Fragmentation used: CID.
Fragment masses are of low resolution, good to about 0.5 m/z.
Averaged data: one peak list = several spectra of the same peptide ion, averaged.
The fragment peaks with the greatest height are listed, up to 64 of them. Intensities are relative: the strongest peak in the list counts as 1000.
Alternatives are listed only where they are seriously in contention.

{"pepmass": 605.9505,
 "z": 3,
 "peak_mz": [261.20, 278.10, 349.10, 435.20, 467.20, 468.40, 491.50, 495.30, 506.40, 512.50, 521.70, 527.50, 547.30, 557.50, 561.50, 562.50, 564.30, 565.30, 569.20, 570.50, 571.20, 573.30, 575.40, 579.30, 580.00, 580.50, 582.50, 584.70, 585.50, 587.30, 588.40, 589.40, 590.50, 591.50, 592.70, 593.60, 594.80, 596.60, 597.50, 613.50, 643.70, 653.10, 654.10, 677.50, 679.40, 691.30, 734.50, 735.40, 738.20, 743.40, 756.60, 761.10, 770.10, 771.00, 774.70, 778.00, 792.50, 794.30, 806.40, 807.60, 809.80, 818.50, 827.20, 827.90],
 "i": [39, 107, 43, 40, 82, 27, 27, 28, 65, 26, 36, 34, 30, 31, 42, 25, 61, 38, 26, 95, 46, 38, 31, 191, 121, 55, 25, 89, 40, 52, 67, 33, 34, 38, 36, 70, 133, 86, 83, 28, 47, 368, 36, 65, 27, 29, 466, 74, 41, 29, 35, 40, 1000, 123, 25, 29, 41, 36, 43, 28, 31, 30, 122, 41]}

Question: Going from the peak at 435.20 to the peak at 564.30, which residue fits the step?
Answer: The gap amounts to 129.10; the matching residue is glutamate (E) at residue mass 129.04.

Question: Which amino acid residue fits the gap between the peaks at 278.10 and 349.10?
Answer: Peak-to-peak difference 71.00; matches alanine (A), residue mass 71.04.

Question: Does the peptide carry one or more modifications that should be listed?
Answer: Yes, the peptide bears oxidation on M13.

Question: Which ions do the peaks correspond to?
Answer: y3 +LM(ox)R 435.20 | y4 +E 564.30 | y5 +L 677.50 | y6 +E 806.40 | y9++ +DHV 579.30 | y10++ +F 653.10 | y11++ +Y 734.50 | y12++ +A 770.10 | y13++ +N 827.20 | b2 +YN 278.10 | b3 +A 349.10 | b9++ or y9-H2O++ 570.50 | y6 isotope 807.60

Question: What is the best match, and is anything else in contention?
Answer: YNAYFDHVELELM(ox)R
Assignment confidence: 99%

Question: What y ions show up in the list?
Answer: y3, y4, y5, y6, y9, y10, y11, y12 and y13.

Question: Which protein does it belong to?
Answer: N-acetyltransferase 9-like protein (SPBC577.03c, Q9USR6), residues 201 to 214.